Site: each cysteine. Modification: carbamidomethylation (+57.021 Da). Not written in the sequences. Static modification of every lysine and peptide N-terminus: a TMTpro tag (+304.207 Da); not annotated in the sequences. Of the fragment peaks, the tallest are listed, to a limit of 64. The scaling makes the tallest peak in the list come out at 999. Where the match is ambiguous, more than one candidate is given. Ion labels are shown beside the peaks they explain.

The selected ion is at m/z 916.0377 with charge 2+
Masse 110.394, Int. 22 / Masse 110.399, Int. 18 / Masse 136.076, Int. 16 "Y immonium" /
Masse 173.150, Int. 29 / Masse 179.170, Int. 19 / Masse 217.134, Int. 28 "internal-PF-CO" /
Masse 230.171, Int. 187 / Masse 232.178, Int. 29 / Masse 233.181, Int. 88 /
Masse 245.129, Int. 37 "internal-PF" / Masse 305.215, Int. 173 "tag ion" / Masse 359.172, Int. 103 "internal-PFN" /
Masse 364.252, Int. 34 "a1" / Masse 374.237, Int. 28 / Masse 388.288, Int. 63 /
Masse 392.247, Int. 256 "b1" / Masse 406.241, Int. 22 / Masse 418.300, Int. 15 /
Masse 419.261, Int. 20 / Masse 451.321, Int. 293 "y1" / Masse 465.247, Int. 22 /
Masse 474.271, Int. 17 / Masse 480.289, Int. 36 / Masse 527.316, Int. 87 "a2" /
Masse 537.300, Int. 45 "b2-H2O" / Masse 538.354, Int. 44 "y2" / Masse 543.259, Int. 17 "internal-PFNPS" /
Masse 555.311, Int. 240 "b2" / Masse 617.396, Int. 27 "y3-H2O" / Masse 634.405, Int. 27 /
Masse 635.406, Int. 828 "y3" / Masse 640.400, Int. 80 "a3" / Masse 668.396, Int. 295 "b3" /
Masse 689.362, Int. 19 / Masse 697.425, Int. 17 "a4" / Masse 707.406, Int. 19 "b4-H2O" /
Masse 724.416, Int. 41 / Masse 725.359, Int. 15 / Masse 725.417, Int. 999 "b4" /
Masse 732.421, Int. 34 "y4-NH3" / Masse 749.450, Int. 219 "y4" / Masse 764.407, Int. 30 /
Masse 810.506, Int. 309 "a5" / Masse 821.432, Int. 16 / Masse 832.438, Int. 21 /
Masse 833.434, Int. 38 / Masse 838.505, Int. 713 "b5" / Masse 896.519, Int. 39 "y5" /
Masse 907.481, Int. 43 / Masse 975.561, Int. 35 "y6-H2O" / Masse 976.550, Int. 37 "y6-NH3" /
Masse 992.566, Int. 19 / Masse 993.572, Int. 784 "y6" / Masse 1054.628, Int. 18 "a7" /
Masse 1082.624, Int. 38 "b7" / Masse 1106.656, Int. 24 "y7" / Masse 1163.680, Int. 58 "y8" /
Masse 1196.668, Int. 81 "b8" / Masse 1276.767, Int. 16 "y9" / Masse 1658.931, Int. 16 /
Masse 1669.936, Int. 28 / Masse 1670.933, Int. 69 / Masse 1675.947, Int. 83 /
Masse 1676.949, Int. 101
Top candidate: SYLGIPFNPSK, high, 99%
Mods: only the fixed ones; Error: +3.9 ppm; Explained intensity: 84%; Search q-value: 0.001; Protein: Geranylgeranyl transferase type-1 subunit beta (PGGT1B, P53609); Position in protein: 99-109; Organism: Homo sapiens; Observed mass: 1830.061 Da; Order not shown by the fragments: none

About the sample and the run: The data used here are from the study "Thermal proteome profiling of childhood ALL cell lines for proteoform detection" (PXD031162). The sample was sourced from Homo sapiens. Sample conditions: material: cells; health: childhood B cell precursor acute lymphoblastic leukemia; extract: soluble protein after heat treatment; fraction: 56. Enzymatic digestion was performed using trypsin. For these measurements the instrument was Q Exactive HF and fragmentation was done by HCD.